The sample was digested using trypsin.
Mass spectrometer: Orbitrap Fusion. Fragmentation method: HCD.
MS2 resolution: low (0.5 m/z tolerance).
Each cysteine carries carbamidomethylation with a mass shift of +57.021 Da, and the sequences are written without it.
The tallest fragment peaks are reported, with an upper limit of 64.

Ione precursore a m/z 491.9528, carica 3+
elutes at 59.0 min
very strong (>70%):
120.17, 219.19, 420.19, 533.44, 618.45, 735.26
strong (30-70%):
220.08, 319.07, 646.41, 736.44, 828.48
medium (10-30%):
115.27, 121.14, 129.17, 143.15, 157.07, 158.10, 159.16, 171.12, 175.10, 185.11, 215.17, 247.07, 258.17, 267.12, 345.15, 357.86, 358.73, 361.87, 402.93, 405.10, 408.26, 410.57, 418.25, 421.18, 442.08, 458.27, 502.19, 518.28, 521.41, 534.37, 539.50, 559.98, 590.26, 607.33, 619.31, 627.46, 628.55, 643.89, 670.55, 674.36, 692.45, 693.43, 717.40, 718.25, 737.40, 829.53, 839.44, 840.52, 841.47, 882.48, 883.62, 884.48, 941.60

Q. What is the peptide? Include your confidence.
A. GVAKDFPIILTSGR
Certainty: 99%

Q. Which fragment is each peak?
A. imm F (120.17), a2+ (129.17), b2+ (157.07), y1+ (175.10), y2-NH3+ (215.17), y3+ (319.07), y4+ (420.19), y4+ M+1 (421.18), y9++ (502.19), y5+ (533.44), y5+ M+1 (534.37), y10++ (559.98), b6+ (618.45), b6+ M+1 (619.31), y6+ (646.41), b8+ (828.48), b8+ M+1 (829.53), b9+ (941.60)

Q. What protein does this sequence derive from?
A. Formate dehydrogenase alpha subunit (Tat pathway signal) (fdh3A, A0A1P8QL43), residues 838 to 851 (other genes whose proteins hold it: 1).

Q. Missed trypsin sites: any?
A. Count: 1. Location: after K4.